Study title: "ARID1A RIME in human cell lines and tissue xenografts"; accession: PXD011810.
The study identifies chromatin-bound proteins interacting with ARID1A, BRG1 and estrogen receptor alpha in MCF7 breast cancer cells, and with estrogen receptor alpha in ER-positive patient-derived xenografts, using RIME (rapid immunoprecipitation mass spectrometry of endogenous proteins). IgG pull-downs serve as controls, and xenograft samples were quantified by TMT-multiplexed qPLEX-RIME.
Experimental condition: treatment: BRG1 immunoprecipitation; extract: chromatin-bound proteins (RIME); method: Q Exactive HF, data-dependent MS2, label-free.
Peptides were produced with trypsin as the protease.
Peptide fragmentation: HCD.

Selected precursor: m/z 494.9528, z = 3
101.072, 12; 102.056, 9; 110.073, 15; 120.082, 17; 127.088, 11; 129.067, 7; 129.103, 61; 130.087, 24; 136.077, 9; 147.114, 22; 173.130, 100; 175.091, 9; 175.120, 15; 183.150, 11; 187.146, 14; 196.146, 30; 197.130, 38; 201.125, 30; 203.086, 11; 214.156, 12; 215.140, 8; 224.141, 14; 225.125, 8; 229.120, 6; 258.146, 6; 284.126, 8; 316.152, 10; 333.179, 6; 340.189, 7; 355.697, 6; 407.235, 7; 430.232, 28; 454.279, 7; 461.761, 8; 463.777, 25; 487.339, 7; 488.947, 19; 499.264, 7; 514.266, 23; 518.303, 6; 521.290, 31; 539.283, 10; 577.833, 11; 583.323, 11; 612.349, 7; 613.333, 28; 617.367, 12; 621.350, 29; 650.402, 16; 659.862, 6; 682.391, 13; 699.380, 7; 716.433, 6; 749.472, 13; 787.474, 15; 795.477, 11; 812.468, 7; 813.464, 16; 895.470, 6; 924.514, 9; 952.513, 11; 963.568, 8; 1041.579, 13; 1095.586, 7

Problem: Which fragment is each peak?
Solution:
y1 +K 147.114
y3 +GE 333.179
y4 +P 430.232
y7 +NRL 813.464
y7++ 407.235
y8++ +I 463.777
y9 +D 1041.579
y9++ 521.290
y10++ +L 577.833
y11++ +S 621.350
y1-H2O 129.103
y1-NH3 130.087
y2-H2O 258.146
y3-NH3 316.152
y6-NH3 682.391
y11-H2O++ 612.349
b2-H2O 224.141
b2-NH3 225.125
b5-H2O 539.283
b8-H2O++ 461.761
b9-H2O++ 518.303
b12-H2O++ 659.862
a1 101.072
a2 214.156
prec-H2O+++ 488.947
int PGE 284.126
int DINR 499.264
imm. E 102.056

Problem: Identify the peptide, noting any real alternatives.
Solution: QLSLDINRLPGEK
Conf.: 0.99
Other possibilities: none close
Apparently also in the isolation window: TVTAM[+15.9949]DVVYALKR, 3+, precursor 494.94. Ions: y1 175.120, b2 201.125, y4 487.339, y5 650.402, y6 749.472, y8 963.568